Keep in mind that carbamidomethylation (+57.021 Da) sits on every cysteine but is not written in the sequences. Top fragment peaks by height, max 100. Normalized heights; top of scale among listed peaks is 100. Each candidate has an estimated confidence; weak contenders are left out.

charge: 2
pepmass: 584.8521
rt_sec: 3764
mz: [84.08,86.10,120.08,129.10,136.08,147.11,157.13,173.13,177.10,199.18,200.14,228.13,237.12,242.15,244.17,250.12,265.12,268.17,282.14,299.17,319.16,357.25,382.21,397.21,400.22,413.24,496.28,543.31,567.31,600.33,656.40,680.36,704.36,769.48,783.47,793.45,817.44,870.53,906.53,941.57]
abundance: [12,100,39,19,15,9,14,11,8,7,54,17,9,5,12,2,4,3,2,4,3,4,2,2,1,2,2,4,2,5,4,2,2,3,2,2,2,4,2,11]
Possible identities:
1. NIATLIGELPK, 99%
Mods: none
Theoretical neutral mass: 1167.6863 Da
Observed mass: 1167.690 Da
Order not shown by the fragments: N1-I2, G7-E8
Annotated peaks: 84.08 [Imm-K-NH3], 86.10 [Imm-L/I], 129.10 [y1-H2O], 147.11 [y1], 200.14 [a2], 228.13 [b2], 244.17 [y2], 282.14 [b3-NH3], 299.17 [b3], 357.25 [y3], 382.21 [b4-H2O], 397.21 [int(GELP)], 400.22 [b4], 413.24 [int(LIGE)], 496.28 [b5-NH3], 543.31 [y5], 656.40 [y6], 769.48 [y7], 870.53 [y8], 941.57 [y9]

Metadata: The protease used was trypsin. For these measurements the instrument was Q Exactive HF.